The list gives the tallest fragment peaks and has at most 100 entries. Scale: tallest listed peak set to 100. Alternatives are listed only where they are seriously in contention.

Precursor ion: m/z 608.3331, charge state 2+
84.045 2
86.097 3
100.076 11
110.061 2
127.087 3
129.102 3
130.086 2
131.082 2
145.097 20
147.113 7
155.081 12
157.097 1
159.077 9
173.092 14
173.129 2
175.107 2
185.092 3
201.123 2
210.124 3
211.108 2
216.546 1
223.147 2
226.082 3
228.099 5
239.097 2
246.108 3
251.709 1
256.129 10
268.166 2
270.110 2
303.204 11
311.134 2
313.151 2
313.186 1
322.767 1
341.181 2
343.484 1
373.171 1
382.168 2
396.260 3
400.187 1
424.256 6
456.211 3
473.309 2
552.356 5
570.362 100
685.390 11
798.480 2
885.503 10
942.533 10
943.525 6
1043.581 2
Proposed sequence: ATTGSLDPGLGVK, secure
PTMs: none
Precursor error: +0.8 ppm
Share of listed intensity explained: 80%
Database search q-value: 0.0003
Order taken from the database: A1-T2, G9-L10, G11-V12
Annotated peaks:
immonium L/I	86.097
y1-H2O	129.102
y1-NH3	130.086
internal TG-CO	131.082
a2	145.097
y1	147.113
b2-H2O	155.081
internal GV	157.097
internal TG	159.077
b2	173.092
internal SL-CO	173.129
internal SL	201.123
internal TGS-H2O	228.099
internal TGS	246.108
b3-H2O	256.129
internal PGL	268.166
internal DPG	270.110
y3	303.204
b4-H2O	313.151
internal GSLD	373.171
b5-H2O	400.187
internal PGLGV	424.256
y5	473.309
y6	570.362
y7	685.390
y8	798.480
y9	885.503
y10	942.533
y11	1043.581

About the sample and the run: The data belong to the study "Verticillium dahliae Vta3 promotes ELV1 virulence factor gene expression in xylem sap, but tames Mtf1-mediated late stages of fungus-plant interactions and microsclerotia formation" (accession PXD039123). organism=Verticillium dahliae JR2. Recorded for this sample: strain: JR2; material: mycelium; medium: potato dextrose medium; time: 5 days growth; extract: GFP-Trap pull-down eluate. Enzymatic digestion was performed using trypsin. What were the spectra measured on? Q Exactive HF. Note that fragments of known charge are reported as if singly charged.